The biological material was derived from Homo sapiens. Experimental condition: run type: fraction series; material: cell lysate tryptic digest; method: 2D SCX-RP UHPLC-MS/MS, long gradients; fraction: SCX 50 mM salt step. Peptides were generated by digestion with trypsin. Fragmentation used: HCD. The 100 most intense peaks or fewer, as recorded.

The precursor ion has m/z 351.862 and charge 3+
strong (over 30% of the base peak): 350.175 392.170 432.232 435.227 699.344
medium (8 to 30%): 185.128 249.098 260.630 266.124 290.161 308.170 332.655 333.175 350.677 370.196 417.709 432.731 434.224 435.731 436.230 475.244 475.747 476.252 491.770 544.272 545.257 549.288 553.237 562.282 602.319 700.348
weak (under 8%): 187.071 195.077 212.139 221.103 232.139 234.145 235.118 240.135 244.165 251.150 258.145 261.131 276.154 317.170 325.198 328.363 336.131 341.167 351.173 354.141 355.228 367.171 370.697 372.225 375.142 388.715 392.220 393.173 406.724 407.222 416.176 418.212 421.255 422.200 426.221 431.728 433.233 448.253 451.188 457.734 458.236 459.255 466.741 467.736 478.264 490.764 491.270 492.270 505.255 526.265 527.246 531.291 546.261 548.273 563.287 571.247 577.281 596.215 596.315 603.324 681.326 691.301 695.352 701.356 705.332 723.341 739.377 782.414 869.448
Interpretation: ALGIHQTGQ(deam)K [firm, 99%]
Explained intensity: 54%
From protein: Transcriptional regulator QRICH1 (QRICH1, Q2TAL8)
Position in protein: 673-682
Taxon: Homo sapiens
Order not shown by the fragments: Q9-K10
Fragment annotation: 185.128 b2+ | 187.071 int(GQ(deam)) | 251.150 int(IH) | 258.145 y2-H2O+ | 266.124 int(HQ) | 276.154 y2+ | 308.170 int(GIH) | 333.175 y3+ | 341.167 y6-H2O++ | 350.175 y6++ | 350.677 y6++ isotope | 355.228 b4+ | 367.171 int(HQT) | 406.724 y7++ | 407.222 y7++ isotope | 416.176 int(QTGQ(deam)) | 421.255 int(LGIH) | 426.221 y8-H2O++ | 434.224 y4+ | 435.227 y8++ | 435.731 y8++ isotope | 436.230 int(GIHQ) | 491.770 y9++ | 492.270 y9++ isotope | 544.272 y5-H2O+ | 545.257 y5-NH3+ | 546.261 y5-NH3+ isotope | 562.282 y5+ | 563.287 y5+ isotope | 681.326 y6-H2O+ | 699.344 y6+ | 700.348 y6+ isotope | 701.356 y6+ 2nd isotope | 869.448 y8+